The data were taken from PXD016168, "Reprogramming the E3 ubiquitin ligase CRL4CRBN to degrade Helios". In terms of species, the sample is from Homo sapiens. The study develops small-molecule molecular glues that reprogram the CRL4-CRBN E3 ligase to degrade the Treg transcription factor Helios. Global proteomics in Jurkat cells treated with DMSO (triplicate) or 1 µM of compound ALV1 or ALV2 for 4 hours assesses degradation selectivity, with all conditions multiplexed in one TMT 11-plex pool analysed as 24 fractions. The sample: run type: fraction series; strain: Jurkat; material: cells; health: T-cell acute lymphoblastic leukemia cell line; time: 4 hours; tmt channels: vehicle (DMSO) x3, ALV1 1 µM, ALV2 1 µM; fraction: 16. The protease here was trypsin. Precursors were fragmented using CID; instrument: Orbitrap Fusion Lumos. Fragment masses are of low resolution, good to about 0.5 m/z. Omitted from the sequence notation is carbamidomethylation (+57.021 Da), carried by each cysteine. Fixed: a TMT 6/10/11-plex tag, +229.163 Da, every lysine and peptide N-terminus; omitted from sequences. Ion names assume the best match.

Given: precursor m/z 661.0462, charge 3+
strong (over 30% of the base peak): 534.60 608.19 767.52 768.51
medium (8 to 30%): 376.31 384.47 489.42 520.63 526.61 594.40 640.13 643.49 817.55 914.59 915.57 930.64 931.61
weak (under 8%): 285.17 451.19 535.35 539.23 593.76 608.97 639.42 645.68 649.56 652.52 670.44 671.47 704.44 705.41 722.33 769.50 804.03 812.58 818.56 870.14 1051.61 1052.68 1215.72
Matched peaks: y6 670.44, y7 767.52, y7²⁺ 384.47, y8 914.59, y9 1051.61, y9²⁺ 526.61, y11²⁺ 639.42, b4 704.44, b5 817.55, b6 930.64, b7²⁺ 534.60, b8²⁺ 608.19, y6-H2O 652.52, y6 iso1 671.47, b4 iso1 705.41
Candidates, best first:
- QQAFLLHFPPTLPSR | 0.99
PTMs: only the fixed ones; Elemental formula: C91[13C]4H146N23[15N]O22; Mass error: +1.0 ppm; Intensity explained: 62%; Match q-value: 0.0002; Protein match: Chromosome transmission fidelity protein 18 homolog (CHTF18, Q8WVB6); Location: 503-517; Precursor neutral mass: 1980.117 Da